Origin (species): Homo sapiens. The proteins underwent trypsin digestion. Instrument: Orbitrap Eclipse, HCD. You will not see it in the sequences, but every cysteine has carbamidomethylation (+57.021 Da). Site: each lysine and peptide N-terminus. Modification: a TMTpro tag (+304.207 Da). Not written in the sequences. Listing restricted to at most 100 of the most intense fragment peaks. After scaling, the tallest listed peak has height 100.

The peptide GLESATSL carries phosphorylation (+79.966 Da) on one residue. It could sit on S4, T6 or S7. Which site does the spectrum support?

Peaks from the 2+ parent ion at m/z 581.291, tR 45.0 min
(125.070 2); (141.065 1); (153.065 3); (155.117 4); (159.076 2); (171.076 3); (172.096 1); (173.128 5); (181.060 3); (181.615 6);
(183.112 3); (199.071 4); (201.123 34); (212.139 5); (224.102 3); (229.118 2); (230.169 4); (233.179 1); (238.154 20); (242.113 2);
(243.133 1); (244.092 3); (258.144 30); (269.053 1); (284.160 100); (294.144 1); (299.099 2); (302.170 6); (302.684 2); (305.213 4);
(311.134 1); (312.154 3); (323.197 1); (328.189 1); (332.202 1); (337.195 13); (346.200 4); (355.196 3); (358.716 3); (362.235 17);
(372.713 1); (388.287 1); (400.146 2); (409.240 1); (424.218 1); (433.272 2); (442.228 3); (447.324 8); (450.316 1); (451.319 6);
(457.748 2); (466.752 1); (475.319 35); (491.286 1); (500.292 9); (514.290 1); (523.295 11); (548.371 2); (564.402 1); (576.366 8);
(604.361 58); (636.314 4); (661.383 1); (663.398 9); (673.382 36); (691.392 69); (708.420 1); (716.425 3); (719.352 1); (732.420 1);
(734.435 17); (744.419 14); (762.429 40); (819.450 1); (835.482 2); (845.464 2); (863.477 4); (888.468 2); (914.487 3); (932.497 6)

On the basis of y2 at 299.099 and b6 at 863.477, the site that fits is S7, not T6. For b4 at 691.392, b5 at 762.429 and b6 at 863.477, S7 gives a match and placement on S4 gives none. S7 bears the modification, and the peptide is GLESATS[Phospho]L.

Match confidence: very strong
Identified fragments:
141.065	internal SA-H2O
159.076	internal SA
201.123	y2-H3PO4
243.133	internal LE
269.053	internal TS[Phospho]
299.099	y2
302.170	y3-H3PO4
305.213	cleaved tag
362.235	b1
400.146	y3
447.324	a2
475.319	b2
576.366	a3
604.361	b3
663.398	a4
673.382	b4-H2O
691.392	b4
734.435	a5
744.419	b5-H2O
762.429	b5
835.482	a6
845.464	b6-H2O
863.477	b6
932.497	b7-H3PO4